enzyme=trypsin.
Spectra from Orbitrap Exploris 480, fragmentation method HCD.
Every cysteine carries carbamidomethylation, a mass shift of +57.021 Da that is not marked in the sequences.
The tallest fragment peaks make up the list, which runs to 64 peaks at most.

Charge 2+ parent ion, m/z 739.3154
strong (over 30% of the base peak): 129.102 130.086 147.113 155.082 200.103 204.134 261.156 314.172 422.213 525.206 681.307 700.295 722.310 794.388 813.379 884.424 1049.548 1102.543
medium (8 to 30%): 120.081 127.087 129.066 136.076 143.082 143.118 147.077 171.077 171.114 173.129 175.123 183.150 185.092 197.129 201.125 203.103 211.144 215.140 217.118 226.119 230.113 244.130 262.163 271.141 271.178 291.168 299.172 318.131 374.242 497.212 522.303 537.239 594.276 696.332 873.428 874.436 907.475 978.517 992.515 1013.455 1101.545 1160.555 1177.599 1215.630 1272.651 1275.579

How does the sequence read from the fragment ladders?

The precursor at m/z 739.3154 with charge 2+ has a neutral mass of 1476.616 Da.

From the C-terminus, the y series, with water plus one proton (19.018) as its origin:
y1 147.113: +128.095 = K
y3 291.168: +144.055 = a gap that fits G + S (order open)
y4 422.213: +131.045 = M
y5 537.239: +115.026 = D
y6 700.295: +163.056 = Y
y7 813.379: +113.084 = L/I
y8 884.424: +71.045 = A
y9 1013.455: +129.031 = E
Last y -> MH+ (whole peptide): 464.17 = a gap, left open

b fragments, read from the N-terminus, starting with one proton (1.007):
b2 203.103: +202.096 = a gap that fits A + M, or T + T (order open)
b3 318.131: +115.028 = D

The complement of y 1013.455 lies 147.04 from b 318.131: M(+15.99)

Result: [202.096]DM[+15.9949]EALYDM[144.055]K, incomplete where a mass is shown. Read L as L or I.

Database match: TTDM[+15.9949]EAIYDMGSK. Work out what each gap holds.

202.096: TT, 202.095 by calculation
144.055: GS, 144.053 by calculation
The peptide's calculated mass is 1476.611 Da.

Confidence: secure, 99%
Peak assignments: 129.102 is y1-H2O; 130.086 is y1-NH3; 136.076 is imm. Y; 147.113 is y1; 185.092 is b2-H2O; 203.103 is b2; 217.118 is y2-NH3; 291.168 is y3; 314.172 is internal-EAI; 318.131 is b3; 422.213 is y4; 537.239 is y5; 700.295 is y6; 813.379 is y7; 884.424 is y8; 1013.455 is y9